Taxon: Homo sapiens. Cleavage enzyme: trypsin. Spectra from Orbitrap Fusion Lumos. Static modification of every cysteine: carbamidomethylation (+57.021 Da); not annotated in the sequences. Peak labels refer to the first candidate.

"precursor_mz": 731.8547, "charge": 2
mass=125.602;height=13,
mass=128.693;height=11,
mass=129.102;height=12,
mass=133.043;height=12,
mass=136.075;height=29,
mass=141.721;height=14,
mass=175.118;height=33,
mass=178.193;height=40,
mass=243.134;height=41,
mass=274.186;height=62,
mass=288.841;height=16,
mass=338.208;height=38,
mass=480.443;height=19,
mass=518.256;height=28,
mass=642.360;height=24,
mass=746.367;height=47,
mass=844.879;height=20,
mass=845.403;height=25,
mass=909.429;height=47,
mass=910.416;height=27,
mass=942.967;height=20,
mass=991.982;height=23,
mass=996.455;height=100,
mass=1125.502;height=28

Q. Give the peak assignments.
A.
- 175.118: y1
- 274.186: y2
- 518.256: y4
- 746.367: y6
- 909.429: y7
- 996.455: y8
- 1125.502: y9
- 338.208: b3
- 243.134: int(LE)
- 136.075: immonium Y

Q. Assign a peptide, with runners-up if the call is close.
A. [Gln->pyro-Glu]-QLLESYDIEDVR - 0.99

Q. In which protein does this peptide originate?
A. Unconventional myosin-Vc (MYO5C, Q9NQX4), residues 1109 to 1120.

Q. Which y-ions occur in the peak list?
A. y1, y2, y4, y6, y7, y8 and y9.

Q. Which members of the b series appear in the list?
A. b3.

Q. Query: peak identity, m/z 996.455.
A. Peak m/z 996.455 -> y8: the last 8 residues (SYDIEDVR), charge 1+.